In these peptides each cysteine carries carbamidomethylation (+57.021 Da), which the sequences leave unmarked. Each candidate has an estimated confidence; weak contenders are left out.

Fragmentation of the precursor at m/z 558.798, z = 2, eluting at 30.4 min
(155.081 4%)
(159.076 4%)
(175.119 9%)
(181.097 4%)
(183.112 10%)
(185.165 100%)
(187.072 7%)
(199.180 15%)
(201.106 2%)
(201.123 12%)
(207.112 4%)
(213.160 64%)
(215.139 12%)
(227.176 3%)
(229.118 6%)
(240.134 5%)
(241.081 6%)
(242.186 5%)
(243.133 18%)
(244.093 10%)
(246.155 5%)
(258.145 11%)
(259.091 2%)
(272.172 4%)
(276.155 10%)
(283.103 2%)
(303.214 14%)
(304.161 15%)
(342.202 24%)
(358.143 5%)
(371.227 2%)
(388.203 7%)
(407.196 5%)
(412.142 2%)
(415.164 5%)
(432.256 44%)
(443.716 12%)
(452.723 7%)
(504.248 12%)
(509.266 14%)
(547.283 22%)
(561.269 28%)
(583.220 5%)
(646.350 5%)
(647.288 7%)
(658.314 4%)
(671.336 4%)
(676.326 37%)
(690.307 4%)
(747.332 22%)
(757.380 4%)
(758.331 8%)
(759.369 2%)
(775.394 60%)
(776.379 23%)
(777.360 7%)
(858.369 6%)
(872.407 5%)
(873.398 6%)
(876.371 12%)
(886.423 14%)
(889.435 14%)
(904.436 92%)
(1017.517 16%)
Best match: VLEVEDERK
Probability correct: 99%
Other candidates: none found
Explained intensity: 64%; Bonds covered: 7 of 8; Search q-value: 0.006; Residues the ladder does not order: R8-K9
Peak identities: 185.165 (a_2), 904.436 (y_7), 213.160 (b_2), 775.394 (y_6), 432.256 (y_3), 676.326 (y_5), 342.202 (b_3), 547.283 (y_4), 243.133 (int(LE)), 1017.517 (y_8), 886.423 (y_7-H2O), 303.214 (y_2), 509.266 (y_8++), 443.716 (y_7-H2O++), 215.139 (int(LE-CO)), 201.123 (int(EV-CO)), 452.723 (y_7++), 388.203 (y_6++), 229.118 (int(EV)), 757.380 (y_6-H2O), 658.314 (y_5-H2O)

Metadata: Digested with trypsin. Instrument: Q Exactive.